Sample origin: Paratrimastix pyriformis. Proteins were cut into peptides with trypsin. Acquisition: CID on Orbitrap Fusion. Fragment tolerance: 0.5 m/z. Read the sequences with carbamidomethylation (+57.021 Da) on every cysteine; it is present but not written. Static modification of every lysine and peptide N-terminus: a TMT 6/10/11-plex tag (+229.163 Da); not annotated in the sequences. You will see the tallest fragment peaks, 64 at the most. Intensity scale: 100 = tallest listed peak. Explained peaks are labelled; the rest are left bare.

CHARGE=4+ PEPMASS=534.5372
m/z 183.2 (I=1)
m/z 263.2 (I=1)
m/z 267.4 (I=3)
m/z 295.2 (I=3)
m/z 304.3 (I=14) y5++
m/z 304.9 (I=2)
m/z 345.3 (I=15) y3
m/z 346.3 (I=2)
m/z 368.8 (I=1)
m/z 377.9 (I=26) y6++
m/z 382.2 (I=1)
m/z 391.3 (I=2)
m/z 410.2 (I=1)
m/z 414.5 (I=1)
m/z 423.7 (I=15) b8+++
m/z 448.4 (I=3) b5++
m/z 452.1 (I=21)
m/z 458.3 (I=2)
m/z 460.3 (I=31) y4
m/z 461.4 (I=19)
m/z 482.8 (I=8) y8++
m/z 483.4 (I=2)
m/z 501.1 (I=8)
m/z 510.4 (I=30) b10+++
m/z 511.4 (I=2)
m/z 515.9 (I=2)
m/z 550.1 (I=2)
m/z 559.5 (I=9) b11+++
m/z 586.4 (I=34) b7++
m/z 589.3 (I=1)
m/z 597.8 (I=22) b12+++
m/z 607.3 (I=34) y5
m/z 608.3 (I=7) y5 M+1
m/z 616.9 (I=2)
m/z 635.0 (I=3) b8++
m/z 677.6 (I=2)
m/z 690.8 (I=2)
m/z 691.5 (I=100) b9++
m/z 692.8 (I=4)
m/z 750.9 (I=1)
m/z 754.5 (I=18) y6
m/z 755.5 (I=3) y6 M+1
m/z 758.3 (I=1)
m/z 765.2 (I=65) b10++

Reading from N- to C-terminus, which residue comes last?
Arginine, i.e. R.

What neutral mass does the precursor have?
It comes to 2134.120 Da, via (m/z − 1.00728) × 4.

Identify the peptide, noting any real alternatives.
LDYHHYLPIFFDGLR
ID confidence: almost certain